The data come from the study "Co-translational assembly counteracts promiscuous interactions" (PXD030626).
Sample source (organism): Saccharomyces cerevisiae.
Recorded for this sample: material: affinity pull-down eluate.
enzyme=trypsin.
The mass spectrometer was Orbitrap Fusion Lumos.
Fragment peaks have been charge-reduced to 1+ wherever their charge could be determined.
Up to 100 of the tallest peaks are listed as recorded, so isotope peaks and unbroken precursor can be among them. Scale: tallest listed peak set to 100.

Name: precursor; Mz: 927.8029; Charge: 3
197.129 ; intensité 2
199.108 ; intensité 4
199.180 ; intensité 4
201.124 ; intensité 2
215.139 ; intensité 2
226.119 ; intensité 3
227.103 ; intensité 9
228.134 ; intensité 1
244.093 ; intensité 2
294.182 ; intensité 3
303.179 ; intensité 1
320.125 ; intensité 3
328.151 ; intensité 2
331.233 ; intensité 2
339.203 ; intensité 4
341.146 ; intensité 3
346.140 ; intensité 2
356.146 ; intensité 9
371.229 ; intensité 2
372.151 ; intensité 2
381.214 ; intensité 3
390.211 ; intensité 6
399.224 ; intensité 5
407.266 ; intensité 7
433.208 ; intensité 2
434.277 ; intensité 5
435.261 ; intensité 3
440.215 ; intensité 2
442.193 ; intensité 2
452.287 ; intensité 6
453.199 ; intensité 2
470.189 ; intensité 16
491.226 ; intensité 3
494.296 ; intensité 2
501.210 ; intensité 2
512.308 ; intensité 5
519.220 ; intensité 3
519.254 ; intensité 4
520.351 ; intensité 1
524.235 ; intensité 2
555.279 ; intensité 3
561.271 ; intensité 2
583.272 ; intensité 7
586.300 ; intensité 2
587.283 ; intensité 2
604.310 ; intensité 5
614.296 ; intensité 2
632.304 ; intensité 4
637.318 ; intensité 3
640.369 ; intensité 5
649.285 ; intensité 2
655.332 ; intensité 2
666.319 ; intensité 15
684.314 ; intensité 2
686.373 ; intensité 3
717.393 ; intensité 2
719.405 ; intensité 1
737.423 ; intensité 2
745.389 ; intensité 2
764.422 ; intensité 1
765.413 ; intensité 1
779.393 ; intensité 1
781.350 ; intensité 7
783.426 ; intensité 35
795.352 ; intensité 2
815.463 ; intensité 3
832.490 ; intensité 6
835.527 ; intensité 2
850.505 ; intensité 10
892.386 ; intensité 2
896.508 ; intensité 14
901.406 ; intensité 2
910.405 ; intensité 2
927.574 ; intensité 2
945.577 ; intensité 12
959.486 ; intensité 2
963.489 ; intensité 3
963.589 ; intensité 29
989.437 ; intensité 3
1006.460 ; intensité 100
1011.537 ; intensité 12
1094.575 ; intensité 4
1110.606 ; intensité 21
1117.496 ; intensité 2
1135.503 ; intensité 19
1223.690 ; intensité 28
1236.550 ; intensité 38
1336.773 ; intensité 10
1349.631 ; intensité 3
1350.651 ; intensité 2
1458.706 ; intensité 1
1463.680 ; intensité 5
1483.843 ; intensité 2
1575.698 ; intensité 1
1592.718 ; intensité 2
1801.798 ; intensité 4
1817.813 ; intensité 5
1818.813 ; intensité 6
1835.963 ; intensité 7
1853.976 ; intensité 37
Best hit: QPLIPTSLIPEENLTEPQDFESQR
Match confidence: firm
PTMs: none
Formula: C122H193N31O43
Monoisotopic mass: 2780.3869 Da
Mass error: +0.0 ppm
Explained intensity: 56%
Backbone bonds with an ion: 17 of 23
Species: Saccharomyces cerevisiae
Observed mass: 2780.387 Da
Fragment annotation:
197.129: int(LT-H2O)
199.108: int(PT)
201.124: int(SL)
215.139: int(LT)
226.119: b2
227.103: int(PE)
228.134: int(NL)
244.093: int(EN)
303.179: y2
328.151: int(TEP)
339.203: b3
341.146: int(PQD)
356.146: int(PEE)
390.211: y3
399.224: int(IPTS)
434.277: b4-H2O
435.261: b4-NH3
452.287: b4
470.189: int(PEEN)
512.308: int(PTSLI)
519.254: y4
583.272: int(PEENL)
666.319: y5
719.405: b7-H2O
737.423: b7
781.350: y6
832.490: b8-H2O
850.505: b8
892.386: y7-NH3
901.406: y15-NH3 2+
945.577: b9-H2O
963.589: b9
989.437: y8-NH3
1006.460: y8
1117.496: y9-H2O
1135.503: y9
1236.550: y10
1349.631: y11
1463.680: y12
1575.698: y13-NH3
1592.718: y13
1801.798: y15-NH3
1818.813: y15